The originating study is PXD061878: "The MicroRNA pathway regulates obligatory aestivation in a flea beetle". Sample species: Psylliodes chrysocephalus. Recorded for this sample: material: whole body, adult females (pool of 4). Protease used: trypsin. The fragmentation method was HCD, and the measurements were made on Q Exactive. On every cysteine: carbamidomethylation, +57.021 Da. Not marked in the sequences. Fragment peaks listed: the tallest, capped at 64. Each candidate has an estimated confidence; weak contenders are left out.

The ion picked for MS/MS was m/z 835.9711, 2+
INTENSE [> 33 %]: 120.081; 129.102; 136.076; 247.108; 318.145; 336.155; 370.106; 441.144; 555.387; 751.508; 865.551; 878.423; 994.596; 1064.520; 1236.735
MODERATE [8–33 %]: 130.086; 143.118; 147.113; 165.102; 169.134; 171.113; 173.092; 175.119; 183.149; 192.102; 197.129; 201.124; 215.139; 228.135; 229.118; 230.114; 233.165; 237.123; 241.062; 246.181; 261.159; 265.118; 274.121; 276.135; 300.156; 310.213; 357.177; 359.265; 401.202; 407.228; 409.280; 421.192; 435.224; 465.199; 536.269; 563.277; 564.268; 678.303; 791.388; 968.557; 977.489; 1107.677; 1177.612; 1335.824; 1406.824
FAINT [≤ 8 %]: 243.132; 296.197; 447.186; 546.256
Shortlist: {"YTAVEIENPVPVLVK": "near certain, 99%"}
Mods: none
Chemical formula: C78H127N17O23
Share of listed intensity explained: 62%
Bond coverage: 11 of 14
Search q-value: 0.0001
From protein: Bifunctional glutamate/proline--tRNA ligase (PSYICH_LOCUS12295, A0A9P0GDY6)
Location: 514-528
Measured neutral mass: 1669.928 Da
Order not shown by the fragments: Y1-T2, P9-V10, P11-V12
Identified fragments:
129.102 y1-H2O
130.086 y1-NH3
136.076 immonium Y
143.118 internal AV-CO
147.113 y1
169.134 internal PV-CO
171.113 internal AV
173.092 internal TA
197.129 internal PV
201.124 internal VE-CO
215.139 internal EI-CO
229.118 internal VE
237.123 a2
243.132 internal EI
246.181 y2
247.108 b2-H2O
265.118 b2
296.197 internal VPV
300.156 internal AVE
310.213 internal PVL
318.145 b3-H2O
336.155 b3
357.177 internal IEN
359.265 y3
401.202 internal TAVE
407.228 a4
409.280 internal VPVL
435.224 b4
536.269 a5
546.256 b5-H2O
555.387 y5
564.268 b5
751.508 y7
865.551 y8
994.596 y9
1107.677 y10
1406.824 y13